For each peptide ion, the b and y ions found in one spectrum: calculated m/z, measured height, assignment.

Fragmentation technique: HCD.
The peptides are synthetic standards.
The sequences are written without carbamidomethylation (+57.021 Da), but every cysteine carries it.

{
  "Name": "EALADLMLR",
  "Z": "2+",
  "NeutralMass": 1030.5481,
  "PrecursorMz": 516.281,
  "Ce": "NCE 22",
  "mz": [175.12, 201.09, 288.20, 314.17, 359.70, 385.21, 416.24, 419.24, 451.76, 500.24, 532.33, 647.35, 718.39, 831.48, 902.51],
  "rel": [13, 26, 20, 13, 5, 5, 31, 39, 2, 2, 44, 100, 86, 38, 2],
  "ion": ["y1+", "b2+", "y2+", "b3+", "y6++", "b4+", "y7++", "y3+", "y8++", "b5+", "y4+", "y5+", "y6+", "y7+", "y8+"]
}

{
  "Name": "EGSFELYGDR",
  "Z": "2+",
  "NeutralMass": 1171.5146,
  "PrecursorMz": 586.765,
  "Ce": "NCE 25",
  "mz": [175.12, 187.07, 274.10, 290.15, 347.17, 421.17, 450.22, 493.73, 510.23, 550.21, 623.31, 663.30, 752.36, 899.43, 986.46, 1043.48],
  "rel": [7, 7, 9, 4, 65, 3, 6, 2, 100, 5, 86, 3, 50, 17, 9, 3],
  "ion": ["y1+", "b2+", "b3+", "y2+", "y3+", "b4+", "y7++", "y8++", "y4+", "b5+", "y5+", "b6+", "y6+", "y7+", "y8+", "y9+"]
}

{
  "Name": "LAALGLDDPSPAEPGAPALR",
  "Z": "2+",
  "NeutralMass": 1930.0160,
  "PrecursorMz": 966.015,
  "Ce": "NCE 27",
  "mz": [175.12, 185.13, 256.17, 288.20, 369.25, 426.27, 456.29, 489.77, 527.33, 539.36, 581.81, 584.35, 639.33, 654.38, 681.40, 753.38, 769.41, 781.89, 810.45, 838.44, 866.46, 873.95, 881.48, 953.49, 978.54, 1065.57, 1121.58, 1162.62, 1250.63, 1277.65, 1392.68, 1475.74, 1505.76, 1562.78],
  "rel": [6, 9, 31, 3, 9, 20, 34, 2, 2, 11, 6, 3, 2, 10, 100, 2, 26, 7, 10, 9, 1, 4, 2, 7, 30, 8, 3, 73, 14, 16, 21, 4, 4, 13],
  "ion": ["y1+", "b2+", "b3+", "y2+", "b4+", "b5+", "y4+", "y10++", "y5+", "b6+", "y12++", "y6+", "y13++", "b7+", "y7+", "y15++", "b8+", "y16++", "y8+", "y17++", "b9+", "y18++", "y9+", "b10+", "y10+", "y11+", "b12+", "y12+", "b13+", "y13+", "y14+", "b16+", "y15+", "y16+"]
}

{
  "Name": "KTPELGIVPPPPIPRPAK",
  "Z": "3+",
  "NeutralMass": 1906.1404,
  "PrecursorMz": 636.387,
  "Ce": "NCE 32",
  "mz": [147.11, 230.15, 315.20, 370.22, 389.75, 419.76, 438.28, 456.25, 468.28, 486.80, 516.81, 535.33, 565.33, 568.36, 626.35, 681.44, 739.43, 778.49, 838.50, 839.51, 875.55, 935.56, 972.60, 1032.61, 1069.65],
  "rel": [1, 2, 1, 4, 6, 10, 67, 1, 16, 52, 4, 100, 2, 21, 14, 3, 39, 61, 75, 35, 73, 3, 36, 1, 25],
  "ion": ["y1+", "b2+", "y3+", "b7++", "y7++", "b8++", "y8++", "b4+", "b9++", "y9++", "b10++", "y10++", "b11++", "y5+", "b6+", "y6+", "b7+", "y7+", "b8+", "y16++", "y8+", "b9+", "y9+", "b10+", "y10+"]
}

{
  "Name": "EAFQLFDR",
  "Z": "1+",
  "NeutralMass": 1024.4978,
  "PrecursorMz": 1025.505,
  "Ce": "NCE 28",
  "mz": [175.12, 201.09, 290.15, 348.16, 437.21, 476.21, 550.30, 589.30, 678.36, 736.37, 825.43, 851.39, 896.46],
  "rel": [100, 3, 4, 7, 5, 20, 6, 19, 4, 7, 5, 4, 35],
  "ion": ["y1+", "b2+", "y2+", "b3+", "y3+", "b4+", "y4+", "b5+", "y5+", "b6+", "y6+", "b7+", "y7+"]
}

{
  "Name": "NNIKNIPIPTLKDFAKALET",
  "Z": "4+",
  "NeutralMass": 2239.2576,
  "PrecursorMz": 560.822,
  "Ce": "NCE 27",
  "mz": [120.07, 229.09, 249.11, 342.18, 349.20, 397.73, 445.25, 454.27, 470.27, 515.30, 561.32, 568.32, 584.32, 618.85, 667.37, 697.40, 709.41, 723.91, 772.44, 779.43, 794.45, 894.46, 907.54, 1022.55],
  "rel": [5, 5, 1, 5, 4, 22, 13, 3, 2, 4, 24, 2, 13, 2, 100, 23, 1, 4, 15, 2, 1, 2, 5, 2],
  "ion": ["y1+", "b2+", "y2+", "b3+", "b6++", "b7++", "y12+++", "b8++", "b4+", "y14+++", "y5+", "y10++", "b5+", "y11++", "y12++", "b6+", "y19+++", "y13++", "y14++", "y7+", "b7+", "y8+", "b8+", "y9+"]
}

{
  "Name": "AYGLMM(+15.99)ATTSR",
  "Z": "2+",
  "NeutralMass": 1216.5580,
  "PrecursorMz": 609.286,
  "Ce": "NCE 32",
  "mz": [175.12, 235.11, 262.15, 292.13, 341.66, 363.20, 405.21, 407.18, 463.73, 464.25, 492.24, 535.28, 573.77, 682.32, 813.36, 926.44, 983.46, 1146.53],
  "rel": [8, 46, 7, 100, 3, 14, 10, 32, 7, 29, 5, 56, 11, 71, 91, 12, 75, 1],
  "ion": ["y1+", "b2+", "y2+", "b3+", "y6++", "y3+", "b4+", "y7++", "y8++", "y4+", "y9++", "y5+", "y10++", "y6+", "y7+", "y8+", "y9+", "y10+"]
}

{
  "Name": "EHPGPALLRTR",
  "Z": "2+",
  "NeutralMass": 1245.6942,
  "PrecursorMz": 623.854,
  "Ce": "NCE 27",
  "mz": [175.12, 267.11, 276.17, 364.16, 421.18, 442.28, 490.80, 559.33, 826.53, 883.55, 971.54, 980.60, 1072.59],
  "rel": [4, 30, 2, 2, 2, 2, 100, 89, 3, 4, 1, 29, 2],
  "ion": ["y1+", "b2+", "y2+", "b3+", "b4+", "y8++", "y9++", "y10++", "y7+", "y8+", "b9+", "y9+", "b10+"]
}

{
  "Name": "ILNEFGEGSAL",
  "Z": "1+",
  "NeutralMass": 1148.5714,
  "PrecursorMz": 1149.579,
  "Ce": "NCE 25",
  "mz": [203.14, 227.18, 290.17, 341.22, 347.19, 470.26, 476.24, 533.26, 617.33, 674.35, 680.33, 803.39, 809.37, 860.41, 923.41, 947.45, 1018.48, 1036.49],
  "rel": [2, 6, 2, 19, 6, 58, 16, 74, 74, 30, 100, 72, 24, 47, 36, 68, 66, 6],
  "ion": ["y2+", "b2+", "y3+", "b3+", "y4+", "b4+", "y5+", "y6+", "b5+", "b6+", "y7+", "b7+", "y8+", "b8+", "y9+", "b9+", "b10+", "y10+"]
}

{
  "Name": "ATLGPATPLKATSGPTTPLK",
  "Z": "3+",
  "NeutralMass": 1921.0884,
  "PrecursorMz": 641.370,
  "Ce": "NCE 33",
  "mz": [147.11, 173.09, 260.20, 328.70, 343.20, 357.25, 458.30, 511.31, 550.82, 607.36, 655.89, 656.40, 706.41, 713.42, 741.93, 790.46, 800.45, 818.97, 875.51, 901.50, 972.54, 1100.63, 1213.72, 1310.77],
  "rel": [19, 36, 4, 3, 9, 61, 4, 4, 11, 5, 59, 36, 30, 23, 11, 50, 29, 100, 28, 25, 41, 17, 5, 44],
  "ion": ["y1+", "b2+", "y2+", "y6++", "b4+", "y3+", "y4+", "b11++", "y11++", "y12++", "y13++", "y6+", "y14++", "y7+", "y15++", "y16++", "y8+", "y17++", "y18++", "y9+", "y10+", "y11+", "y12+", "y13+"]
}

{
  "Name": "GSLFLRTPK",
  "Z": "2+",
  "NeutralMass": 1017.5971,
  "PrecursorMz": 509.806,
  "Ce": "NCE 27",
  "mz": [145.06, 147.11, 244.17, 258.14, 345.21, 381.24, 388.23, 405.21, 436.75, 437.78, 481.30, 501.31, 614.40, 674.40, 761.47, 775.45, 874.55],
  "rel": [10, 4, 41, 24, 13, 45, 3, 12, 7, 89, 34, 94, 84, 17, 100, 37, 17],
  "ion": ["b2+", "y1+", "y2+", "b3+", "y3+", "y6++", "b7++", "b4+", "b8++", "y7++", "y8++", "y4+", "y5+", "b6+", "y6+", "b7+", "y7+"]
}

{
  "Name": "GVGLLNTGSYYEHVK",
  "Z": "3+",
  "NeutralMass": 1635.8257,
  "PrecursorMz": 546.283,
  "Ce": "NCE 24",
  "mz": [147.11, 157.10, 214.12, 246.18, 327.20, 383.24, 419.71, 440.29, 491.74, 512.28, 542.26, 599.28, 655.82, 675.35, 712.36, 740.88, 838.41, 925.44, 982.46, 1083.51, 1197.55],
  "rel": [3, 29, 11, 3, 5, 3, 2, 2, 2, 3, 6, 20, 45, 7, 7, 100, 4, 4, 12, 8, 7],
  "ion": ["y1+", "b2+", "b3+", "y2+", "b4+", "y3+", "y6++", "b5+", "y8++", "y4+", "y9++", "y10++", "y11++", "y5+", "y12++", "y13++", "y6+", "y7+", "y8+", "y9+", "y10+"]
}